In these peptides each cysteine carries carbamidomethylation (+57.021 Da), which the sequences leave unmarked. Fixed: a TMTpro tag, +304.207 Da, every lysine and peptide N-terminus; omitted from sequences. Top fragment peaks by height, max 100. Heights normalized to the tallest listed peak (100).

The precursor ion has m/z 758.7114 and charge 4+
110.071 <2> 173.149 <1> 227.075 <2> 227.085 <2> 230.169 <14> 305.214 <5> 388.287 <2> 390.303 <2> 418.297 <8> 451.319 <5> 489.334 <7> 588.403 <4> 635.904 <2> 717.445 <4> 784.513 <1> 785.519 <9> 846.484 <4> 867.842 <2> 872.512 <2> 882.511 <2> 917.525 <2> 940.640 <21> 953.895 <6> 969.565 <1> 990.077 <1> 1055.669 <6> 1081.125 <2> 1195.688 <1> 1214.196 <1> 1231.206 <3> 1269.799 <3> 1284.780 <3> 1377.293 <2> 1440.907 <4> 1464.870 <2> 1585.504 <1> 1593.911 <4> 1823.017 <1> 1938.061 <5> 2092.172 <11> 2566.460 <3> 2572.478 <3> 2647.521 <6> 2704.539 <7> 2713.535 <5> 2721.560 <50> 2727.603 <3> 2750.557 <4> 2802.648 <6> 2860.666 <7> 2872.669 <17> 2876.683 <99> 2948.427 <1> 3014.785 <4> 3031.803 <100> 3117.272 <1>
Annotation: y(1) +K (451.32), y(3) +GK (940.64), y(4) +D (1055.67), y(6) +TI (1269.80), b(1) +L (418.30), b(2) +A (489.33), b(3) +V (588.40), b(4) +E (717.45), b(5) +E (846.48), b(6) +A (917.53), b(14) (2092.17), y(14)-17^2+ (1214.20), a(1) (390.30), precursor (3031.80), intact tag (305.21)
Ranking:
1) LAVEEANKEGLTIDGKK: confident
Chemical formula: C110[13C]28H235N25[15N]8O40
Theoretical neutral mass: 3030.8071 Da
Error: +3.1 ppm
Cleavages seen: 10 of 16
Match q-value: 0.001
Neutral mass: 3030.816 Da
Order not fixed by the main ion series: N7-L11, T12-I13, G15-K16

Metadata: The digest was prepared with trypsin. Which instrument? Orbitrap Exploris 480. Fragments with a clear isotope pattern were recalculated as singly charged ions.